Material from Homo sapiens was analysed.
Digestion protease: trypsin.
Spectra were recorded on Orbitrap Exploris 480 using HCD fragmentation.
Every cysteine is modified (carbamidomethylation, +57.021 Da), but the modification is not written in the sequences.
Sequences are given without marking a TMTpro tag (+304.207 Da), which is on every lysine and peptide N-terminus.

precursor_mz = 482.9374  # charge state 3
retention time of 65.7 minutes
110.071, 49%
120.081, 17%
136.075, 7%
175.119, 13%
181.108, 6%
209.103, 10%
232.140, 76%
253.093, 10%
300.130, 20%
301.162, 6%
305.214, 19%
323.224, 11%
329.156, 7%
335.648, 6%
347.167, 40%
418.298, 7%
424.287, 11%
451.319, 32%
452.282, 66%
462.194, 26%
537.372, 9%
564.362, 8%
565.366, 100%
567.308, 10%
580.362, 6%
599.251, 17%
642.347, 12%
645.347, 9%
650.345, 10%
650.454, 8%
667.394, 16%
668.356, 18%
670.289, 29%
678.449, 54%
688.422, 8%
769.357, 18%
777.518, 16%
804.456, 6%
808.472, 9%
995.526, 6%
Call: FLIVAHDDGR, probability 99%
Explained intensity: 78%
Bonds covered: 9 of 9
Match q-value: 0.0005
Protein: Fascin (FSCN1, Q16658)
Protein positions: 91-100
Protein's organism: Homo sapiens
Order not fixed by the main ion series: none
Interpreted peaks:
imm H	110.071
imm F	120.081
y1	175.119
internal AH-CO	181.108
internal AH	209.103
y2	232.140
internal HD	253.093
y5²⁺	300.130
cleaved tag	305.214
y3-H2O	329.156
y6²⁺	335.648
y3	347.167
a1	424.287
b1	452.282
y4	462.194
a2	537.372
b2	565.366
y5	599.251
a3	650.454
y6	670.289
b3	678.449
y7	769.357
b4	777.518
y9	995.526